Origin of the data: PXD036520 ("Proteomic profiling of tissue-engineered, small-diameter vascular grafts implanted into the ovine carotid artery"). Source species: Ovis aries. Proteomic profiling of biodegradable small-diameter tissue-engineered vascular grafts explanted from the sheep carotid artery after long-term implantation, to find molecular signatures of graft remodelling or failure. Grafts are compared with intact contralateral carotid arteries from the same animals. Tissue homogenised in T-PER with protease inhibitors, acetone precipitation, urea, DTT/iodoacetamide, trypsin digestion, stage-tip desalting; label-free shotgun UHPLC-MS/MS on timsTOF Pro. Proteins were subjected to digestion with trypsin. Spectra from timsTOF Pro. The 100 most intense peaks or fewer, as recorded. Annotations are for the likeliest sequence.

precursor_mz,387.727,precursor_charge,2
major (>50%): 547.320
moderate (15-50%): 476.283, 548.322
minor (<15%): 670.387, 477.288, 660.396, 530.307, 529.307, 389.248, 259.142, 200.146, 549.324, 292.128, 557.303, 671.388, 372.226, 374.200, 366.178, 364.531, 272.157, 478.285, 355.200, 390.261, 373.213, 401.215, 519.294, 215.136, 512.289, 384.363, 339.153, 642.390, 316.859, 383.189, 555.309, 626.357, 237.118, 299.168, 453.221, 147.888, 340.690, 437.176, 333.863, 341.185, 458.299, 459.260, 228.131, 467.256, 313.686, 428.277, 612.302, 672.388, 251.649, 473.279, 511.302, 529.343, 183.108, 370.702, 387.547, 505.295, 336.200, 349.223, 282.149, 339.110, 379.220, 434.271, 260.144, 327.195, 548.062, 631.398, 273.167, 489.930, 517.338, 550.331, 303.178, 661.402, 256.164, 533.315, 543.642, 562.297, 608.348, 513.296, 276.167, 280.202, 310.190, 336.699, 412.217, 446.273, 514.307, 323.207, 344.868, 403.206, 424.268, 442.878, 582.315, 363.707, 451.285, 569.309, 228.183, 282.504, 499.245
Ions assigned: [(276.167, "y2 +TR"), (476.283, "y4 +SI"), (547.320, "y5 +A"), (660.396, "y6 +L"), (228.131, "b2 +NL"), (299.168, "b3 +A"), (259.142, "y2-NH3"), (372.226, "y3-NH3"), (459.260, "y4-NH3"), (529.307, "y5-H2O"), (642.390, "y6-H2O"), (582.315, "b6-H2O"), (215.136, "IT internal"), (272.157, "LAS internal"), (260.144, "y2-NH3 M+1"), (477.288, "y4 M+1"), (548.322, "y5 M+1"), (549.324, "y5 M+2"), (550.331, "y5 M+3"), (661.402, "y6 M+1")]
Possible peptides:
1. NLASITR, probability 60%